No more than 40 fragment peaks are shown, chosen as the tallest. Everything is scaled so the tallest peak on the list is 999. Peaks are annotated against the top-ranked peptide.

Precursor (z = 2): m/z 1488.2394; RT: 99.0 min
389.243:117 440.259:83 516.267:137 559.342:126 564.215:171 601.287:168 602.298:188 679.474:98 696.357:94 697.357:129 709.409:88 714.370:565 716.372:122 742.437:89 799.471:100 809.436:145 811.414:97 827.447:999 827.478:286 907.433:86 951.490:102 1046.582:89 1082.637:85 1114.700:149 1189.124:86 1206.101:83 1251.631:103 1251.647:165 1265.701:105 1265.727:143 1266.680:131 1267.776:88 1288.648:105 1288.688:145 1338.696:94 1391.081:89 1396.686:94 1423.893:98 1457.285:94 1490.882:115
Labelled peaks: 389.243 y3 | 559.342 y5 | 601.287 b6 | 696.357 b7-18 | 714.370 b7 | 809.436 b8-18 | 827.447 b8 | 1265.701 b12 | 1338.696 y25^2+
Suggested sequence: SPDTSLLLPDLLPM(+15.99)TDPFGSTSDAVIEK
How sure: strong, 90%
Modified residues: oxidation on M14 | Precursor mass error: -3.0 ppm | Intensity explained: 40% | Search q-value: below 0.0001 | Source protein: AP2-associated protein kinase 1 (AAK1, Q2M2I8) | Residues: 797-824 | Organism: Homo sapiens | Order not shown by the fragments: S1-D3, T4-L6, P9-L12, P13-D23, A24-V25, I26-K28

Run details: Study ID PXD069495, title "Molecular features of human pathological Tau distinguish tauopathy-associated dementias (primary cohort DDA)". Sampled organism(s): Homo sapiens. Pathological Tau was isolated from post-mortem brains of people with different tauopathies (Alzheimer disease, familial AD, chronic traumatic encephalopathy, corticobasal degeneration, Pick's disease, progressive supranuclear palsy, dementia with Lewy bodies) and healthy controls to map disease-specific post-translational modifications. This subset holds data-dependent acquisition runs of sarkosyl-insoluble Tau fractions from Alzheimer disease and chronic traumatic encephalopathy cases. The protease here was trypsin. The measurements were made on timsTOF Pro.